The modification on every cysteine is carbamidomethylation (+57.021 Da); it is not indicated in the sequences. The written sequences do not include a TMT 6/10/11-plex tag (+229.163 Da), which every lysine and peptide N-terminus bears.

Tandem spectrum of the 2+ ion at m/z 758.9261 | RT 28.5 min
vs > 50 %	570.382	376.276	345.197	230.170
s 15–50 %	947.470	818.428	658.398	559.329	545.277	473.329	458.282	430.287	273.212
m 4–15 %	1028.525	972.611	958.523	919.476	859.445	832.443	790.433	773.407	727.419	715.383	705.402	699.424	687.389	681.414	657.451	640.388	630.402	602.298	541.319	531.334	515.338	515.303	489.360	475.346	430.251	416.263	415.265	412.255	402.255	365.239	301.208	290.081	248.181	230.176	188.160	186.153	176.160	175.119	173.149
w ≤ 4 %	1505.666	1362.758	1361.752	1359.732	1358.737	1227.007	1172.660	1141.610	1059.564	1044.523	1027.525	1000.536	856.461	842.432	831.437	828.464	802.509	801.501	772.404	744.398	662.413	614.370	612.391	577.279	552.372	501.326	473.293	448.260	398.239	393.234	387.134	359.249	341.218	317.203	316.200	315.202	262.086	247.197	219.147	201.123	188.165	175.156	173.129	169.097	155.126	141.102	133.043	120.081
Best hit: DITVCEPPK, possible, 50%; else DLTVCEPPK, possible, 50%
The sequence fits with Ile and with Leu.
Precursor neutral mass: 1515.838 Da
Ions assigned under the best match: [(376.276, "y1 +K"), (473.329, "y2 +P"), (570.382, "y3 +P"), (699.424, "y4 +E"), (958.523, "y6 +VC"), (1059.564, "y7 +T"), (1172.660, "y8 +I"), (345.197, "b1 +D"), (458.282, "b2 +I"), (559.329, "b3 +T"), (658.398, "b4 +V"), (818.428, "b5 +C"), (947.470, "b6 +E"), (1044.523, "b7 +P"), (359.249, "y1-NH3"), (552.372, "y3-H2O"), (681.414, "y4-H2O"), (842.432, "y5-NH3"), (541.319, "b3-H2O"), (640.388, "b4-H2O"), (317.203, "a1"), (430.287, "a2"), (531.334, "a3"), (630.402, "a4"), (790.433, "a5"), (919.476, "a6"), (173.129, "internal TV-CO"), (201.123, "internal TV"), (262.086, "internal CE-CO"), (290.081, "internal CE"), (387.134, "internal CEP"), (133.043, "imm(C(cam))"), (230.170, "whole tag")]

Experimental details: Derived from Rattus norvegicus. Experimental condition: material: whole brain. enzyme=trypsin. Precursors were fragmented using HCD; instrument: Orbitrap Fusion.